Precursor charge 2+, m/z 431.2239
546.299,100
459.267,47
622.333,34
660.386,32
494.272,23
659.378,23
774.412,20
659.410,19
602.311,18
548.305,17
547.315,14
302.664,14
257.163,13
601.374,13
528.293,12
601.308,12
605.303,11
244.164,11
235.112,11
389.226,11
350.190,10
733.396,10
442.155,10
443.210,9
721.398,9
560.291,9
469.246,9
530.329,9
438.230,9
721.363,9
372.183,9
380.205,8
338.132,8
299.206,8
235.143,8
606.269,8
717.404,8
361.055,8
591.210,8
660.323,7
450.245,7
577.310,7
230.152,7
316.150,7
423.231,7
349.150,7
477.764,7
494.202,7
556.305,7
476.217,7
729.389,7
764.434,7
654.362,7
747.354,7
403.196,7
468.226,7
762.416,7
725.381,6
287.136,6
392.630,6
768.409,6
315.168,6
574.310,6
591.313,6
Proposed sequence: SDLSGLNR
How sure: confident
Close rivals: none in contention
Mods: none; Elemental formula: C34H60N12O14; Calculated monoisotopic mass: 860.4352 Da; Bonds covered: 4 of 7; Source protein: Protein atp11, mitochondrial (atp11, P87127); Position in protein: 101-108; Measured neutral mass: 860.433 Da
Peak labels:
316.150  b3
459.267  y4
528.293  y5-H2O
546.299  y5
659.378  y6
774.412  y7

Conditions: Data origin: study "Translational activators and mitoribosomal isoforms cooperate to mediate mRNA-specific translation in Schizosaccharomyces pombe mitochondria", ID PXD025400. organism=Schizosaccharomyces pombe 927. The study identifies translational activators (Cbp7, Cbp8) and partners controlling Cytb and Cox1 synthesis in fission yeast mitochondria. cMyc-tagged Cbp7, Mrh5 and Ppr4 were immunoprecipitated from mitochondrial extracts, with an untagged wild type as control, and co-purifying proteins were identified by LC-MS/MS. Conditions of this sample: material: mitochondria; extract: anti-cMyc immunoprecipitate. Enzyme used for proteolysis: trypsin. The spectra were recorded on timsTOF Pro.